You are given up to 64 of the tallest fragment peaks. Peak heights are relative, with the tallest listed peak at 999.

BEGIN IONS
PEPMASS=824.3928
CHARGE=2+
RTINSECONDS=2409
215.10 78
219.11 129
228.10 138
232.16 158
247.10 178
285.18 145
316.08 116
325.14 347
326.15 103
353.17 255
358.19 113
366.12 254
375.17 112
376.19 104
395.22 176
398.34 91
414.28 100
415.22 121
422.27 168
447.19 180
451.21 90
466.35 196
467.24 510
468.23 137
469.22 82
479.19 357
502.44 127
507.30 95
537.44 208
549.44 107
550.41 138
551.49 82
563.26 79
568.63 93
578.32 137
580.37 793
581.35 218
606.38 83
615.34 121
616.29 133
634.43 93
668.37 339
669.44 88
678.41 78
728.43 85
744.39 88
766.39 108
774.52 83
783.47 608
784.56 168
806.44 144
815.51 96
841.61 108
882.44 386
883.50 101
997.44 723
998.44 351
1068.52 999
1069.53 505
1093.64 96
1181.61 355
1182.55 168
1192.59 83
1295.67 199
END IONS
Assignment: [Gln->pyro-Glu]-QAGLNLADVDMAAYGR (prob. 0.99)
Molecular formula: C70H110N20O24S
Explained intensity: 61%
Bonds covered: 11 of 15
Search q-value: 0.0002
Assignments: 215.10 [y2-NH3]; 232.16 [y2]; 353.17 [b4]; 395.22 [y3]; 466.35 [y4]; 467.24 [b5]; 468.23 [b5 13C]; 537.44 [y5]; 563.26 [b6-NH3]; 580.37 [b6]; 581.35 [b6 13C]; 634.43 [b7-NH3]; 668.37 [y6]; 669.44 [y6 13C]; 766.39 [b8]; 783.47 [y7]; 784.56 [y7 13C]; 815.51 [p-H2O^2+]; 882.44 [y8]; 883.50 [y8 13C]; 997.44 [y9]; 998.44 [y9 13C]; 1068.52 [y10]; 1069.53 [y10 13C]; 1181.61 [y11]; 1295.67 [y12]

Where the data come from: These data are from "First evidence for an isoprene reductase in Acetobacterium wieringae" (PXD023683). Sample details: organism: enrichment culture (Acetobacterium wieringae and Comamonas sp.); material: cells; medium: H2/bicarbonate minimal medium; treatment: no isoprene; time: 10 days. Protease used: trypsin. Spectra from Orbitrap Fusion Lumos, fragmentation method HCD. Low-resolution MS/MS; allow 0.5 m/z on fragment masses.